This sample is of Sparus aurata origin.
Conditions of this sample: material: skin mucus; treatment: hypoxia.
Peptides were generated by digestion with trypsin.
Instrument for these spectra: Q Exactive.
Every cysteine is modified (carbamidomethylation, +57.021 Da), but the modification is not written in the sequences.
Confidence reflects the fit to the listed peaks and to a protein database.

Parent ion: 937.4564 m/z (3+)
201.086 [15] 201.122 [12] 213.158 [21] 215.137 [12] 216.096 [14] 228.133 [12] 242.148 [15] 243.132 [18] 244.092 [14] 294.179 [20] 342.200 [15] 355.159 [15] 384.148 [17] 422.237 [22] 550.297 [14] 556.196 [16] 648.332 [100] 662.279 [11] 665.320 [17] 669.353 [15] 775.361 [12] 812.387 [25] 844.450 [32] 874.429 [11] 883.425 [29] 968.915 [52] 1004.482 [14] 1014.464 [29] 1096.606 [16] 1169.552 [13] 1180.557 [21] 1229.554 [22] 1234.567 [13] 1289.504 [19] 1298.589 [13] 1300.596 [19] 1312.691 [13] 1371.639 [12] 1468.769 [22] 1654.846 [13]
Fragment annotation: 422.24 -> y3, 550.30 -> y4, 665.32 -> y5, 812.39 -> y6, 883.43 -> y7, 1014.46 -> y8, 1229.55 -> y10, 1300.60 -> y11, 1371.64 -> y12, 201.09 -> b2, 669.35 -> b6
Possible sequences:
1. AEIQNLQAQISDQAASQMAFDQFQK - 90%
Molecular formula: C120H188N34O42S
Precursor error: +4.7 ppm
Bond coverage: 11 of 24
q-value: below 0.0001
Source protein: Kinectin 1 (KTN1, A0A671USX8)
Organism: Sparus aurata
Precursor neutral mass: 2809.347 Da
Residues whose order the peaks leave open: A1-E2, I3-L6, Q7-Q13, S16-Q17, F23-K25